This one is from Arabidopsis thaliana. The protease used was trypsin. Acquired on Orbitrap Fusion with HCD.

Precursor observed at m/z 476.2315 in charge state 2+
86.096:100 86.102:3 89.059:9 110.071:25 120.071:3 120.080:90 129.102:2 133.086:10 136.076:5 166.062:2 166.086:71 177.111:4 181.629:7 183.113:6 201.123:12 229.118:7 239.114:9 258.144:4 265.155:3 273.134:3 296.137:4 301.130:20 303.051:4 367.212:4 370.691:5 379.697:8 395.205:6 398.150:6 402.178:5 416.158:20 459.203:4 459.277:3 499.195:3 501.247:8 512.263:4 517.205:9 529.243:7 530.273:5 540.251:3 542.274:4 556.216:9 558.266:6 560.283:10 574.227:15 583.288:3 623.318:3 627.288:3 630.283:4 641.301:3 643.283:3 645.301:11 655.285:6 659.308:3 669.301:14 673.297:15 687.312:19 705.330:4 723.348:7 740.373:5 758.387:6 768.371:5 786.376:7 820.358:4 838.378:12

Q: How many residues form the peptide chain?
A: A total of 8 residues.

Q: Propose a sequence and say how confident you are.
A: IDYHTGVF (prob. 99%)

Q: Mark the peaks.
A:
mz,ion
86.096,imm L/I
120.080,imm F
166.086,y1
110.071,imm H
301.130,int YH
416.158,int DYH
687.312,b6
669.301,b6-H2O
838.378,y7
201.123,a2
560.283,y5
517.205,int DYHT
239.114,int HT
501.247,a4
786.376,b7
529.243,b4
229.118,b2
723.348,y6
758.387,a7
395.205,int HTGV
136.076,imm Y
402.178,int YHT
768.371,b7-H2O
258.144,int TGV
459.203,int YHTG
820.358,y7-H2O
705.330,y6-H2O
542.274,y5-H2O
630.283,b5
296.137,int HTG
265.155,y2
273.134,int YH-CO

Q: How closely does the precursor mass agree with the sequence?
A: We calculate m/z 476.2322, so the error is -1.4 ppm.